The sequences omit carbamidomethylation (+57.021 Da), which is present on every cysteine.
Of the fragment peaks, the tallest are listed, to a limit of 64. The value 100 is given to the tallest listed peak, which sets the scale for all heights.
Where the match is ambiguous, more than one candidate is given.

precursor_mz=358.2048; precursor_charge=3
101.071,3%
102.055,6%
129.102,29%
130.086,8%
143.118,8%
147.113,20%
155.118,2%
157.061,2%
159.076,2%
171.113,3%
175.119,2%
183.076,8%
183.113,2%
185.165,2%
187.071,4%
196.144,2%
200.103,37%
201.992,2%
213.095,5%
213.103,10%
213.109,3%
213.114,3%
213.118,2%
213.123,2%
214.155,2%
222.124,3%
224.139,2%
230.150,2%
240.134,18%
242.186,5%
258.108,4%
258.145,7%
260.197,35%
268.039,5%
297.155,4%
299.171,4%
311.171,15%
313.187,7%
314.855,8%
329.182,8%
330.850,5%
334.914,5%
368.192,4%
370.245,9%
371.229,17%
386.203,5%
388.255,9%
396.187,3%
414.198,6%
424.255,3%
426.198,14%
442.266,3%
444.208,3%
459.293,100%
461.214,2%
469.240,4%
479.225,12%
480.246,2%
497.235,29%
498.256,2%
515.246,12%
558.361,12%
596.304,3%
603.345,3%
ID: EKGEAVAQLK (confidence 99%)
Mods: none
Calculated monoisotopic mass: 1071.5924 Da
Error: +0.1 ppm
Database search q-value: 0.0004
Identified fragments: y1 (147.113) | y2 (260.197) | y3 (388.255) | y4 (459.293) | y4^2+ (230.150) | y5 (558.361) | b2 (258.145) | b4 (444.208) | b5 (515.246) | y1-H2O (129.102) | y1-NH3 (130.086) | y2-H2O (242.186) | y3-H2O (370.245) | y3-NH3 (371.229) | y4-NH3 (442.266) | b2-H2O (240.134) | b3-H2O (297.155) | b4-H2O (426.198) | b5-H2O (497.235) | b6-H2O (596.304) | a1 (102.055) | int AV-CO (143.118) | int GE-CO (159.076) | int AV (171.113) | int GE (187.071) | int AQ (200.103) | int GEA (258.108) | int VAQ (299.171) | int AQL (313.187) | int KGEA (386.203) | imm. Q (101.071)

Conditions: Material from Nicotiana benthamiana was analysed. Sample details: material: leaf; extract: streptavidin-enriched biotinylated proteins; treatment: biotin labelling; method: Q Exactive HF, top7; pooled peak list. Enzymatic digestion was performed using trypsin. Fragment peaks have been charge-reduced to 1+ wherever their charge could be determined.